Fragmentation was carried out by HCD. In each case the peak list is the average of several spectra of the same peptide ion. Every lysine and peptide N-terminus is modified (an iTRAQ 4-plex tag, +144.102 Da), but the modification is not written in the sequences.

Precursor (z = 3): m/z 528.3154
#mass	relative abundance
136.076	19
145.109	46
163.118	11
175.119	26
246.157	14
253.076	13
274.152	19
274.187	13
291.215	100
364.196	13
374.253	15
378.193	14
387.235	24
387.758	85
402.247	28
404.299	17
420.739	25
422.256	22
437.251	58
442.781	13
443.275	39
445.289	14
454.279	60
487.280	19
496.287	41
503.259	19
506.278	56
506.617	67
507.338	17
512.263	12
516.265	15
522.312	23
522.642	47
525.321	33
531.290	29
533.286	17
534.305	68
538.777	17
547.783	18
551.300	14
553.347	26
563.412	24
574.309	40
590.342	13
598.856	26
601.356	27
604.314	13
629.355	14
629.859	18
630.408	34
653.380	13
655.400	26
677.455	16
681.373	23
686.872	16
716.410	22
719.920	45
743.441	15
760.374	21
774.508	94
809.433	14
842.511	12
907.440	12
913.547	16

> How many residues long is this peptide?
Length: 9 residues.

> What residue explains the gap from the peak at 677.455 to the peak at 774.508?
The interval measures 97.053 and matches proline (P), residue mass 97.053.

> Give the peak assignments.
291.22 [y1 +K] | 563.41 [y2 +K] | 677.46 [y3 +N] | 774.51 [y4 +P] | 387.76 [y4++] | 525.32 [y6++ +FQ] | 598.86 [y7++ +F] | 655.40 [y8++ +L] | 274.15 [b1 +E] | 387.24 [b2 +L] | 534.31 [b3 +F] | 681.37 [b4 +F] | 809.43 [b5 +Q] | 274.19 [y1-NH3] | 443.28 [y5-NH3++] | 590.34 [y7-NH3++] | 246.16 [a1] | 653.38 [a4] | 522.31 [prec-H2O+++] | 522.64 [prec-NH3+++] | 145.11 [intact tag]

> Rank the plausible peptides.
ELFFQPNKK (99%)